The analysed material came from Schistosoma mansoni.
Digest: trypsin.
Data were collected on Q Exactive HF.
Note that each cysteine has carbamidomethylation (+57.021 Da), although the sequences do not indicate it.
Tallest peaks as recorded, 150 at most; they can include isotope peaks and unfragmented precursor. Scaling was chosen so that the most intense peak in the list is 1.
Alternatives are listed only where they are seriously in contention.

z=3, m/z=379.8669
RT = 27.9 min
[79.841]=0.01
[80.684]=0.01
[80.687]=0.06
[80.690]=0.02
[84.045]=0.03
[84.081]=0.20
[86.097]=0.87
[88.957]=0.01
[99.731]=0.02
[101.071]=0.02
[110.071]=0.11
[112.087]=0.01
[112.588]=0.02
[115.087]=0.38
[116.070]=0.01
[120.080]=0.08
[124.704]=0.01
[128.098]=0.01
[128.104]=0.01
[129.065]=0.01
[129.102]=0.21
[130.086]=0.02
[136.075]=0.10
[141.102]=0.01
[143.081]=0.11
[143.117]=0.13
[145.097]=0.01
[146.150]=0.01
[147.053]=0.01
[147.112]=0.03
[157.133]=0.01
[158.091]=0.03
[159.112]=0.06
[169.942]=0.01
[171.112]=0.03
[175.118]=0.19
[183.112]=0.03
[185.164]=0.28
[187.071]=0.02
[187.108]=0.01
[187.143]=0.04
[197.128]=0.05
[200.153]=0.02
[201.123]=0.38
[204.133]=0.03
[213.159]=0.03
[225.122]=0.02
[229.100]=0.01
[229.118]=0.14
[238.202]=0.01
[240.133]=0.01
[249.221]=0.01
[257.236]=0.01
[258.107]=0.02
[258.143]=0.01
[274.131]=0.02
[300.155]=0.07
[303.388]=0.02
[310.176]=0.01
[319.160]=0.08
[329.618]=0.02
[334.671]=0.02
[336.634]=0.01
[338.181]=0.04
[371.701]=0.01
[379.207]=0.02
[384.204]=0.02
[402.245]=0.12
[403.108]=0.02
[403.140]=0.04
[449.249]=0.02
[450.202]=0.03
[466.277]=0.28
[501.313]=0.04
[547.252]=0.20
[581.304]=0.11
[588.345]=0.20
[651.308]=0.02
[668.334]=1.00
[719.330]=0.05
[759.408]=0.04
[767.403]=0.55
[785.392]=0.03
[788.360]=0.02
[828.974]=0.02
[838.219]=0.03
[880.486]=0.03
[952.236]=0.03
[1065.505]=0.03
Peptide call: AADLVSDKYR - confident
PTMs: none; Elemental formula: C49H80N14O17; Mass error: -3.3 ppm; Intensity explained: 68%; Cleavages seen: 8 of 9; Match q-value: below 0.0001; Protein: Multifunctional fusion protein (A0A3Q0KGZ5); Organism: Schistosoma mansoni; Order not shown by the fragments: none
Fragment matches: immonium K-NH3 = 84.081, immonium L/I = 86.097, immonium R-NH3 = 112.087, a2 = 115.087, immonium Y = 136.075, b2 = 143.081, y1-NH3 = 158.091, internal VS-CO = 159.112, y1 = 175.118, internal LV-CO = 185.164, internal AD = 187.071, internal VS = 187.108, internal DL-CO = 201.123, internal LV = 213.159, internal DL = 229.118, b3 = 258.107, internal ADL = 300.155, y5++ = 334.671, y2 = 338.181, y6++ = 384.204, y3-NH3 = 449.249, y3 = 466.277, y4 = 581.304, y5-NH3 = 651.308, y5 = 668.334, y6 = 767.403, y7 = 880.486